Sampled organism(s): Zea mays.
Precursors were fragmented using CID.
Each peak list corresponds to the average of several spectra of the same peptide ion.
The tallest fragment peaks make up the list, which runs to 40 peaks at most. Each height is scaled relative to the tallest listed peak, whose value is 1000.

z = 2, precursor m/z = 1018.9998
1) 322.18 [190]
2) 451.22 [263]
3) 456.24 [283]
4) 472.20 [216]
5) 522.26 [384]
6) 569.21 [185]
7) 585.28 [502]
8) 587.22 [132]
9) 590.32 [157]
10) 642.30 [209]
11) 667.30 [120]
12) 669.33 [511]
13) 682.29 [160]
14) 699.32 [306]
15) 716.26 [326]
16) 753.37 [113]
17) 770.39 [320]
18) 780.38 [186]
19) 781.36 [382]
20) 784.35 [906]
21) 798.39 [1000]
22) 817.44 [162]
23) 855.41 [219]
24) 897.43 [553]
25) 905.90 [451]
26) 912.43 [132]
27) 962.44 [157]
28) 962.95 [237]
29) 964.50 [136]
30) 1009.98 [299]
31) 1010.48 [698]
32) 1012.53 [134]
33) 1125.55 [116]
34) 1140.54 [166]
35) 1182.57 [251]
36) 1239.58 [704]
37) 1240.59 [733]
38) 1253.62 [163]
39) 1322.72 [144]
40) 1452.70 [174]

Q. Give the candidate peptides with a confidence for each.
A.
#1 ILNDEGGVGGDIIDFAEFR: 0.99

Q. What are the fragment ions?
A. 322.18 y2, 451.22 y3, 456.24 b4, 472.20 int LNDE, 522.26 y4, 585.28 b5, 642.30 b6, 669.33 y5, 682.29 b7-NH3, 699.32 b7, 770.39 a8, 780.38 b8-H2O, 781.36 b8-NH3, 784.35 y6, 798.39 b8, 855.41 b9, 897.43 y7, 905.90 y17++, 912.43 b10, 962.44 y18++, 962.95 y18++ iso1, 1009.98 precursor-H2O++, 1010.48 precursor-H2O++ iso1, 1125.55 y9, 1140.54 b12, 1182.57 y10, 1239.58 y11, 1240.59 y11 iso1, 1253.62 b13, 1452.70 y14

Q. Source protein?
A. Photosystem I assembly factor PSA3, chloroplastic (PSA3, B4FSG1), residues 67 to 85.

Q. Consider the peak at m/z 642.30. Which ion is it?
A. Peak m/z 642.30 -> b6: the first 6 residues (ILNDEG), charge 1+.

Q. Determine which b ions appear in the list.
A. b4, b5, b6, b7, b8, b9, b10, b12 and b13.